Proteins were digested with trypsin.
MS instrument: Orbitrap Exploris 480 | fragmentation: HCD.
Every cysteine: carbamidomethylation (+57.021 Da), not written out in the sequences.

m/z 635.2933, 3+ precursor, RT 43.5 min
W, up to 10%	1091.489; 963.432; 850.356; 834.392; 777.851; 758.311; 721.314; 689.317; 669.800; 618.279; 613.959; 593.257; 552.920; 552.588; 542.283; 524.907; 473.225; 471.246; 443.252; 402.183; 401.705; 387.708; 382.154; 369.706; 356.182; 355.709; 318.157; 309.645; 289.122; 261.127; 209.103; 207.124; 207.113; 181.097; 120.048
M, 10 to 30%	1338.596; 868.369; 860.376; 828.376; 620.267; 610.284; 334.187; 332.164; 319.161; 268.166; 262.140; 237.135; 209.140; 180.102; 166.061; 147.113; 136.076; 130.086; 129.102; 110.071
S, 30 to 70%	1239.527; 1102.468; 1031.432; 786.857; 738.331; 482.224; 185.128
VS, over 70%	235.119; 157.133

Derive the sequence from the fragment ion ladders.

The precursor has m/z 635.2933 and charge 3+, which gives a neutral mass of 1902.858 Da.

y ions read from the C-terminal end; the starting point is water plus a proton (19.018):
y1 147.113: +128.095 = K
y2 262.140: +115.027 = D
y3 319.161: +57.021 = G
y4 482.224: +163.063 = Y
y5 610.284: +128.060 = Q
y7 868.369: +258.085 = a mass that would fit E + E
y8 1031.432: +163.063 = Y
y9 1102.468: +71.036 = A
y10 1239.527: +137.059 = H
y11 1338.596: +99.069 = V
Intact peptide (MH+) less the final y ion: 565.27 = a stretch of undetermined residues

b series (read from the N-terminus; start 1.007, a proton):
b2 185.128: +184.121 = a gap (could be A + L/I, in either order)
b3 332.164: +147.036 = M(+15.99)

Between the cleavages of b 332.164 and y 1338.596, by the precursor mass: 234.11 = a gap (could be A + Y, or F + S, or H + P, in either order)

Together the steps give {184.121}M[+15.9949]{234.11}VHAY{258.085}QYGDK, with each open stretch written as its mass.

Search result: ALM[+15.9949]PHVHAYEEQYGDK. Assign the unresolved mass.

AL weighs 184.121, for the gap of 184.121.
PH weighs 234.112, for the gap of 234.11.
EE weighs 258.085, for the gap of 258.085.
Its calculated mass is 1902.857 Da, and the precursor gives 1902.858.

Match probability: 0.99
Peak labels: y1 147.11, y2 262.14, y3 319.16, y4 482.22, y5 610.28, y7 868.37, y8 1031.43, y9 1102.47, y10 1239.53, y10 2+ 620.27, y11 1338.60, y11 2+ 669.80, y12 2+ 738.33, y13 2+ 786.86, y13 3+ 524.91, y14 2+ 860.38, b2 185.13, b3 332.16, b7 2+ 401.71, y1-H2O 129.10, y1-NH3 130.09, y5-NH3 593.26, y6-H2O 721.31, y7-H2O 850.36, y13-H2O 2+ 777.85, y14-CH4SO 2+ 828.38, b3-CH4SO 268.17, a2 157.13, precursor-CH4SO 3+ 613.96, internal PH-CO 207.12, internal HA 209.10, internal HV-CO 209.14, internal PH 235.12, internal HV 237.14, internal LM[+15.9949] 261.13, internal PHV 334.19, internal M[+15.9949]PH 382.15, internal PHVH 471.25, internal PHVHA 542.28, imm(H) 110.07, imm(Y) 136.08